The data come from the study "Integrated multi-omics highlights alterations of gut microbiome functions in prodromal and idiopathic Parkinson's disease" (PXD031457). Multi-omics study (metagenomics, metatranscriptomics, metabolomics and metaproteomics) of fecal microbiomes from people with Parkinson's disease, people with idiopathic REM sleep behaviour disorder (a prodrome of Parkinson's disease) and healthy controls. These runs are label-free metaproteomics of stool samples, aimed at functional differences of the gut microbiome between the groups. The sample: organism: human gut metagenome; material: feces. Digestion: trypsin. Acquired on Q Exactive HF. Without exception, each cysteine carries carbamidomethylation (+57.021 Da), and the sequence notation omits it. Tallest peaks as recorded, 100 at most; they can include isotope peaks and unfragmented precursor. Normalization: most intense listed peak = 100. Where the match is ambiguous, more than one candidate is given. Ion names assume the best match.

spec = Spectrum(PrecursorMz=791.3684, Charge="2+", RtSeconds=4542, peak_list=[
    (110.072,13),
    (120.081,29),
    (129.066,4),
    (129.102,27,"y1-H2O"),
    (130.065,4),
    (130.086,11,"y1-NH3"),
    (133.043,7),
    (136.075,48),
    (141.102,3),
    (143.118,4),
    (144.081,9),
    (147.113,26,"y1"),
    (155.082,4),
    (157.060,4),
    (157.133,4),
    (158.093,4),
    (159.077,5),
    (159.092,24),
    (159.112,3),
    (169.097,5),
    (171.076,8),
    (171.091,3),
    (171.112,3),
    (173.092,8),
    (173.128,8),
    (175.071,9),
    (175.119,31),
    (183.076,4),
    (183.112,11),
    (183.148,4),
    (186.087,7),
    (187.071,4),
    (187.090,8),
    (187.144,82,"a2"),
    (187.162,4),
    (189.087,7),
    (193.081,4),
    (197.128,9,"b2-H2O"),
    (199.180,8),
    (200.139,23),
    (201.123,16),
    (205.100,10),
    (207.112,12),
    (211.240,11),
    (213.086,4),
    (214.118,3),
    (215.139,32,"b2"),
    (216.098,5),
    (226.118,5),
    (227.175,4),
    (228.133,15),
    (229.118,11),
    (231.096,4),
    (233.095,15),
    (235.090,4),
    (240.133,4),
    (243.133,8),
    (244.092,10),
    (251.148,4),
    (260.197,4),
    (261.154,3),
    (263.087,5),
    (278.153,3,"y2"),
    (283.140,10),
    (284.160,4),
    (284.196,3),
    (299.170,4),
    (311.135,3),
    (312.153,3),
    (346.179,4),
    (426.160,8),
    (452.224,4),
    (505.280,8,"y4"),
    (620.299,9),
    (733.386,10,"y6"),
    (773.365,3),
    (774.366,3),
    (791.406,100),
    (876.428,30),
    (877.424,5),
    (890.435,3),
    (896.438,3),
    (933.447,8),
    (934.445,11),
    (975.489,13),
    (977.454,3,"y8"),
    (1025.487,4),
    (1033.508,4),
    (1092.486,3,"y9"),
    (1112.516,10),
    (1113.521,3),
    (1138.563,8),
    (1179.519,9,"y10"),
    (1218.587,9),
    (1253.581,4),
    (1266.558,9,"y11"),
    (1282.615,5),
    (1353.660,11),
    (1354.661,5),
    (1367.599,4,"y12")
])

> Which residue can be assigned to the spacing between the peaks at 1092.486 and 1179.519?
The residue mass of serine (S) is 87.032, which matches the gap of 87.033.

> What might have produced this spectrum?
TLTSSDEDIDNLMK
Assignment confidence: almost certain, 99%
Other possibilities: none in contention

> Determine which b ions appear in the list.
b2.

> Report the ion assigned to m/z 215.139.
The identity of the m/z 215.139 peak is b2: the first 2 residues (TL), charge 1+.